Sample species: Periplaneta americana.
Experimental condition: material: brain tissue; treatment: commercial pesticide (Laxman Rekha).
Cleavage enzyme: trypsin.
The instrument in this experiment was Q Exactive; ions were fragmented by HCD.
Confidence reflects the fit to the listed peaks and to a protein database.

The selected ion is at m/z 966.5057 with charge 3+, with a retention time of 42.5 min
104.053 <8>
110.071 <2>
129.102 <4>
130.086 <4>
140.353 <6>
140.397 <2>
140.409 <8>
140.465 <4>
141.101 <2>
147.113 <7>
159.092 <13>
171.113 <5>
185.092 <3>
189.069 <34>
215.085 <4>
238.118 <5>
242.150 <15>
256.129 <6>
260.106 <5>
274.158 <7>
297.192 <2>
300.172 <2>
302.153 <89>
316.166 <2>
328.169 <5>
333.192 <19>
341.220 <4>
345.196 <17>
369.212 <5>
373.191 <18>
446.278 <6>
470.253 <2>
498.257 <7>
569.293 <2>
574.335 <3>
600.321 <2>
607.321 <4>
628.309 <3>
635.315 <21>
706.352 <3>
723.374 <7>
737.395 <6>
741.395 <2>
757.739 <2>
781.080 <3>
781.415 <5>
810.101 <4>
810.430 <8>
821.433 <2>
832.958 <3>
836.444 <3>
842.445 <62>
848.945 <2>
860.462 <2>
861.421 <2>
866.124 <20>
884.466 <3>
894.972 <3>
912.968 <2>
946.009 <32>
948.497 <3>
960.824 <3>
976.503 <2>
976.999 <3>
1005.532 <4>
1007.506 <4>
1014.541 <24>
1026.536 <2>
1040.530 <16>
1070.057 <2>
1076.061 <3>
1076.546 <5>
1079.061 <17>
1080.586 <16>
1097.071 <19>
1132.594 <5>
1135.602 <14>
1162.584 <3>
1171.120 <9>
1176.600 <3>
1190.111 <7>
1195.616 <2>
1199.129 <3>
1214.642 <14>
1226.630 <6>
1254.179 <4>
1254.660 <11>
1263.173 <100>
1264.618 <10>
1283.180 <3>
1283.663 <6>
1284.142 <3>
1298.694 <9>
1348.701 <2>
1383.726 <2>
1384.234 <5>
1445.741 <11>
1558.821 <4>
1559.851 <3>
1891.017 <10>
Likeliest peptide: MGLAPSALEHPETVLRDPVFYQLWK - 99%
Precursor mass error: +0.2 ppm
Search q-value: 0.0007
Observed mass: 2896.495 Da
Residues the ladder does not order: P11-E12, T13-R16, P18-V19
What each peak is: 147.113 is y1; 333.192 is y2; 446.278 is y3; 574.335 is y4; 737.395 is y5; 884.466 is y6; 1080.586 is y8; 1195.616 is y9; 832.958 is y13(2+); 1891.017 is y15; 946.009 is y15(2+); 1014.541 is y16(2+); 1079.061 is y17(2+); 1135.602 is y18(2+); 1171.120 is y19(2+); 1214.642 is y20(2+); 1263.173 is y21(2+); 1298.694 is y22(2+); 866.124 is y22(3+); 1383.726 is y24(2+); 189.069 is b2; 302.153 is b3; 373.191 is b4; 628.309 is b7; 741.395 is b8; 1007.506 is b10; 1162.584 is b21(2+); 1226.630 is b22(2+); 129.102 is y1-18; 130.086 is y1-17; 316.166 is y2-17; 1005.532 is y16-18(2+); 1070.057 is y17-18(2+); 1254.660 is y21-17(2+); 274.158 is a3; 345.196 is a4; 600.321 is a7; 960.824 is p-17(3+); 171.113 is GL internal; 185.092 is PS internal; 238.118 is APS-18 internal; 242.150 is QL internal; 256.129 is APS internal; 300.172 is LW internal; 369.212 is LAPS internal; 498.257 is PSALE internal; 635.315 is PVFYQ internal; 104.053 is M immonium; 110.071 is H immonium; 159.092 is W immonium; 1384.234 is y24(2+) 13C